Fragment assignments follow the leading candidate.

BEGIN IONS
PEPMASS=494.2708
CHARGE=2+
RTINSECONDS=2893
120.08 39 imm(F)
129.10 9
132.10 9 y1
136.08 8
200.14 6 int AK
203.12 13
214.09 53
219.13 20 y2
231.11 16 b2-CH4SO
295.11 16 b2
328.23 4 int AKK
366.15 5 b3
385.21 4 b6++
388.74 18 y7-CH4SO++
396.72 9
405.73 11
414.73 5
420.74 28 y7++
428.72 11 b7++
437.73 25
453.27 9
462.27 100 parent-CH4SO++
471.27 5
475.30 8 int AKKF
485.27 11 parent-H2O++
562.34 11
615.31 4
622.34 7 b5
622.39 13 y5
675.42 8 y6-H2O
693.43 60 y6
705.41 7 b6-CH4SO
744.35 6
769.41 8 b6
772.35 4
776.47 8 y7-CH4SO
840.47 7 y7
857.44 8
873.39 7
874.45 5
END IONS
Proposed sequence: FM(+15.99)AKKFSL
Match confidence: 99%
Also possible: none in contention
Modified residues: oxidation on M2 | Chemical formula: C47H74N10O11S | Order not fixed by the main ion series: none

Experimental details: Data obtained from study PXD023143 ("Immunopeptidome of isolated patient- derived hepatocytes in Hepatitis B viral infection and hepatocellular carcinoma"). This one is from Homo sapiens. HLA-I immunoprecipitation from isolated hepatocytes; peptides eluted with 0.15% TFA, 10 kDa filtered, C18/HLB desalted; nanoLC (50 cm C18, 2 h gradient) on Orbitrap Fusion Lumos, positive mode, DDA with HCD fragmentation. Sample conditions: extract: HLA-I bound peptides (immunoprecipitation). No protease was added before measurement. MS instrument: Orbitrap Fusion Lumos | fragmentation: HCD.